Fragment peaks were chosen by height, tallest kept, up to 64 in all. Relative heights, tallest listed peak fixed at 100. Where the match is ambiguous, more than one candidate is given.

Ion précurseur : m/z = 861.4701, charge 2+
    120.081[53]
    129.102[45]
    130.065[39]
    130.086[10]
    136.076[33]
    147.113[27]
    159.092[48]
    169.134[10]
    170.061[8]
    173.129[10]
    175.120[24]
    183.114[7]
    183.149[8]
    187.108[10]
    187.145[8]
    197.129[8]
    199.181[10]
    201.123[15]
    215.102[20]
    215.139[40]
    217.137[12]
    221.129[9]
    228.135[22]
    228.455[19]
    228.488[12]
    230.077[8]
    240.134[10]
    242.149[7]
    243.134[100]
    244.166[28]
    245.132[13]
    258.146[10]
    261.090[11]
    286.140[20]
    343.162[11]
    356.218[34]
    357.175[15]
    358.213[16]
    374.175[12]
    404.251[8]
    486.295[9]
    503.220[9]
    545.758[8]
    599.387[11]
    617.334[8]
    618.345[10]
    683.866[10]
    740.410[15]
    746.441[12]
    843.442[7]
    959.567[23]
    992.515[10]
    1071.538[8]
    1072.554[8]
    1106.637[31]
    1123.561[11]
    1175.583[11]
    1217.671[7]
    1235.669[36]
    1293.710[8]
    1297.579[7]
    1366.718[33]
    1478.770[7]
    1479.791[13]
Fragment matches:
120.081  Imm-F
129.102  y1-18
130.086  y1-17
147.113  y1
215.139  a2
217.137  IM-28 internal
243.134  b2
244.166  y2
245.132  IM internal
261.090  ME internal
356.218  b3
358.213  y3
374.175  EIM internal
486.295  y4
503.220  EIME internal
599.387  y5
618.345  y10^2
683.866  y11^2
740.410  y12^2
959.567  y8
1106.637  y9
1123.561  b9
1217.671  y10-18
1235.669  y10
1366.718  y11
1478.770  b12
1479.791  y12
Interpretation: LEIMEFVNFLKNPK - 99%
PTMs: none
Chemical formula: C81H128N18O21S
Mass error: +2.0 ppm
Matched intensity: 56%
Bonds covered: 10 of 13
Species: Homo sapiens
Neutral mass: 1720.926 Da

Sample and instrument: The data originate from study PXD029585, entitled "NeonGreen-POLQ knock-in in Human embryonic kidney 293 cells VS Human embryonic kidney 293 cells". The biological material was derived from Homo sapiens. The peptides result from digestion with trypsin. How were the spectra acquired? On Orbitrap Exploris 480, using HCD.